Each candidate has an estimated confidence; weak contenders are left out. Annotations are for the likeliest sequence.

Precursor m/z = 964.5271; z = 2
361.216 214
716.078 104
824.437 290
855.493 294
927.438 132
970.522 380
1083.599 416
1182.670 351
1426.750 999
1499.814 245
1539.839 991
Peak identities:
mz,ion
855.493,y7+
970.522,y8+
1083.599,y9+
1182.670,y10+
1426.750,y12+
1539.839,y13+
Suggested sequence: AFGIIDEVIDERPLELV
Confidence: fairly high, 90%
Close rivals: none close
Modified residues: none; Molecular formula: C88H142N20O28; Calculated monoisotopic mass: 1927.0302 Da; Error: +4.9 ppm; Intensity explained: 78%; Cleavages seen: 6 of 16; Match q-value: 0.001; Precursor neutral mass: 1927.040 Da

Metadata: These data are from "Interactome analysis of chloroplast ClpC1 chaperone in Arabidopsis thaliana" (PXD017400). Sample from Arabidopsis thaliana. Conditions of this sample: material: rosette leaf, StrepTactin affinity eluate. Digestion enzyme: trypsin. Acquired on Q Exactive.